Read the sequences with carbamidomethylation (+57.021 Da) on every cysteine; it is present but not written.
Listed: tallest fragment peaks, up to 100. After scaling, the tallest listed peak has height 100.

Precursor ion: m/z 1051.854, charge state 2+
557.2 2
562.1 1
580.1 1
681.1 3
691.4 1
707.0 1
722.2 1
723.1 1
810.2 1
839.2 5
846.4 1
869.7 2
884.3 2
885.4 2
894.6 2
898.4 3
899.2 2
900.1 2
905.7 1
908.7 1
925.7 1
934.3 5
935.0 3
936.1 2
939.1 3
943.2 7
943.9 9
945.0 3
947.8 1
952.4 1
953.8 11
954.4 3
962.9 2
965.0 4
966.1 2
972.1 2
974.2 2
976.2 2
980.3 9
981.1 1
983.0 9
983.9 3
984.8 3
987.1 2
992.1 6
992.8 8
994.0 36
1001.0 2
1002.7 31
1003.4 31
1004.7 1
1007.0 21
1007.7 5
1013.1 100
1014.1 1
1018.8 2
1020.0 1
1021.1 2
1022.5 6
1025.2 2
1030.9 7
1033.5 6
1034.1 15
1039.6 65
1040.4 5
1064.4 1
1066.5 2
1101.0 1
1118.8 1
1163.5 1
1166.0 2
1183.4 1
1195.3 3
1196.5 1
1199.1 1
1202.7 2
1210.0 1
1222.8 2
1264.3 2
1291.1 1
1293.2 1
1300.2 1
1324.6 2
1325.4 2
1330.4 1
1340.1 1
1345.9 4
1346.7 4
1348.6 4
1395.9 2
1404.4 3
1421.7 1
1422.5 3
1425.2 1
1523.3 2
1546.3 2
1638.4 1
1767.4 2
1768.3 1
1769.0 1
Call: KLDAES(+79.97)DGS(+79.97)TEETDESET (low) or KLDAES(+79.97)DGST(+79.97)EETDESET (very low)
The fragments leave the site open.
From protein: Centriolar satellite-associated tubulin polyglutamylase complex regulator 1 (Cstpp1, Q8BHR8)
Annotation for the first candidate:
m/z 557.2: b5
m/z 681.1: y6
m/z 839.2: b7
m/z 1003.4: prec-H3PO4++
m/z 1022.5: y9-H2O
m/z 1040.4: y9
m/z 1066.5: b10-H3PO4
m/z 1195.3: b11-H3PO4
m/z 1196.5: b11-H3PO4 iso1
m/z 1324.6: b12-H3PO4
m/z 1325.4: b12-H3PO4 iso1
m/z 1404.4: b12-H2O
m/z 1422.5: b12
m/z 1767.4: b15
m/z 1768.3: b15 iso1

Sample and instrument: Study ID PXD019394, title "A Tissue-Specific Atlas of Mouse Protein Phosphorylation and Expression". Organism: Mus musculus. Conditions of this sample: run type: fraction series; material: testis; extract: phosphopeptides, SCX-IMAC enrichment; fraction: 2. For digestion, trypsin was used. Spectra were recorded on LTQ Orbitrap using CID fragmentation. Low-resolution MS/MS; allow 0.5 m/z on fragment masses.